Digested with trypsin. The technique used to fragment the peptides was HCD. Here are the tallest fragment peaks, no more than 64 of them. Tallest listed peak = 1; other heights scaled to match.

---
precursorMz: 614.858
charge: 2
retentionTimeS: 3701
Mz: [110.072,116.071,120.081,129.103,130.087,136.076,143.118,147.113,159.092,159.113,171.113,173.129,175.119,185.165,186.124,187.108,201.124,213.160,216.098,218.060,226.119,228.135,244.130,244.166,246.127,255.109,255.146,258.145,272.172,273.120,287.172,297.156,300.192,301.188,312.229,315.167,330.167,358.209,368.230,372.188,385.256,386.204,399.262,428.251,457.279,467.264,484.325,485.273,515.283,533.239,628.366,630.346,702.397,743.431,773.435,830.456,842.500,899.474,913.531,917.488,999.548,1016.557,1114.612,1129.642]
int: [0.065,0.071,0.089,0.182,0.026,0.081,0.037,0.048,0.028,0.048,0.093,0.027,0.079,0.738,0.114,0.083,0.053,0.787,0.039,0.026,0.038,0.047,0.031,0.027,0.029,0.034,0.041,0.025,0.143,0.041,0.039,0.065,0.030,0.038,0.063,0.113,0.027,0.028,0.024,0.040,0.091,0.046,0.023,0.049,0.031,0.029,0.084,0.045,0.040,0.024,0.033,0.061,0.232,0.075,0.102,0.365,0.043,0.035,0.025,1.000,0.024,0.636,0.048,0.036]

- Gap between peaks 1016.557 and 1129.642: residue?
  The step is 113.085; leucine or isoleucine (L/I) has residue mass 113.084 and matches it.

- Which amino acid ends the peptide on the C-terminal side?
  That is arginine (R).

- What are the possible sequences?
  1. VLVSGASMVLPR: almost certain

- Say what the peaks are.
  y9 at 917.488; b2 at 213.160; a2 at 185.165; y10 at 1016.557; y8 at 830.456; y6 at 702.397; y2 at 272.172; internal VSGA at 315.167; y7 at 773.435; y3 at 385.256; y4 at 484.325; internal VS at 187.108; y1 at 175.119; b3 at 312.229; internal VS-28 at 159.113; y2-17 at 255.146; internal SGA at 216.098; internal VSG-18 at 226.119; y11 at 1129.642; y9-18 at 899.474; internal VSG at 244.130; internal LVS at 300.192; y3-17 at 368.230; b4 at 399.262

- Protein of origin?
  GPI ethanolamine phosphate transferase 3, catalytic subunit (PIGO, Q8TEQ8), residues 734 to 745.

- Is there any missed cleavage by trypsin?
  It has none.

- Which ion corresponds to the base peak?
  The ion observed at m/z 917.488 is y9. It represents the last 9 residues (SGASMVLPR), charge 1+.